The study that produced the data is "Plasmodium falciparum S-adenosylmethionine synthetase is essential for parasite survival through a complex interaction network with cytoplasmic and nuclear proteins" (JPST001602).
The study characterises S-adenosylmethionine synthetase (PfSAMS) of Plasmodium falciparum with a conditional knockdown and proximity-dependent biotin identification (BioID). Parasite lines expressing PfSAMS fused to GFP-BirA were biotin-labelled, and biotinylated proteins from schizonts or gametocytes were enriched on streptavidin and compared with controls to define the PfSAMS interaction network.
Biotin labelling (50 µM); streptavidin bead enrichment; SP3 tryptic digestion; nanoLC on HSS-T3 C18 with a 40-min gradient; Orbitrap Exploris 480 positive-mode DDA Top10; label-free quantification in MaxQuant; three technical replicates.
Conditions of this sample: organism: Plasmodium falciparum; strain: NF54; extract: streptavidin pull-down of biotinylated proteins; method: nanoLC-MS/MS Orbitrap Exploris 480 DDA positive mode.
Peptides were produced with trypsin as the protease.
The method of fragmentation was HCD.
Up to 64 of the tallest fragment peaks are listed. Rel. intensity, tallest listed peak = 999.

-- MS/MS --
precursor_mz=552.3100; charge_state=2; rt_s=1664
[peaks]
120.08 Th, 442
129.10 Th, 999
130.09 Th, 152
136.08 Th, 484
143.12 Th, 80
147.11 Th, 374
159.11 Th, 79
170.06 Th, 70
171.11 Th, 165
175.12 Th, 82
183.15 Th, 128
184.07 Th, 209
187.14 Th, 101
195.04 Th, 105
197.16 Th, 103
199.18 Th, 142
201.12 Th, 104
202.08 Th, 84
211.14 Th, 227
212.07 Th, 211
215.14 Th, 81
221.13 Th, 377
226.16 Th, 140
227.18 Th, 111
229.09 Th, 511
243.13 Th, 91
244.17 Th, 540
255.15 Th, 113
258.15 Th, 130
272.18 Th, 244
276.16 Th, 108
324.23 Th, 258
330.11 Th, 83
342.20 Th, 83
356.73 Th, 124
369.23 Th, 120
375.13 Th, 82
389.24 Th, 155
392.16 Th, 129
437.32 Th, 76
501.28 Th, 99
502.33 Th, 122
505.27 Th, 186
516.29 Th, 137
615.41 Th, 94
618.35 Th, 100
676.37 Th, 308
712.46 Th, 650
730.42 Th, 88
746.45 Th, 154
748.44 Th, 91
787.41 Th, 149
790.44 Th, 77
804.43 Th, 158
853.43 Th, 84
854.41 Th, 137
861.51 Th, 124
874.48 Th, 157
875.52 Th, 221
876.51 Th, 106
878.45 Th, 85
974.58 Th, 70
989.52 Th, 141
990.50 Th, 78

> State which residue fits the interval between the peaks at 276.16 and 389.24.
Measured gap 113.08 versus residue mass 113.08: a match to leucine or isoleucine (L/I).

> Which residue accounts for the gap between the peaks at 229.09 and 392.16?
It works out to 163.07, which fits tyrosine (Y) (residue mass 163.06).

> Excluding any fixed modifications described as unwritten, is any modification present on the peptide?
None to report.

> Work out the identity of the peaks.
147.11 is y1; 276.16 is y2; 389.24 is y3; 502.33 is y4; 615.41 is y5; 712.46 is y6; 356.73 is y6(2+); 875.52 is y7; 229.09 is b2; 392.16 is b3; 129.10 is y1-18; 130.09 is y1-17; 258.15 is y2-18; 212.07 is b2-17; 375.13 is b3-17; 324.23 is int(PII); 437.32 is int(PIIL); 136.08 is imm Y

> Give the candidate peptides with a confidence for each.
NNYPIILEK
ID confidence: secure

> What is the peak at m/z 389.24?
Peak m/z 389.24 -> y3: the last 3 residues (LEK), charge 1+.

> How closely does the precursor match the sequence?
The mass error is +2.9 ppm, as the calculated m/z is 552.3084.

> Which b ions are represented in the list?
b2 and b3.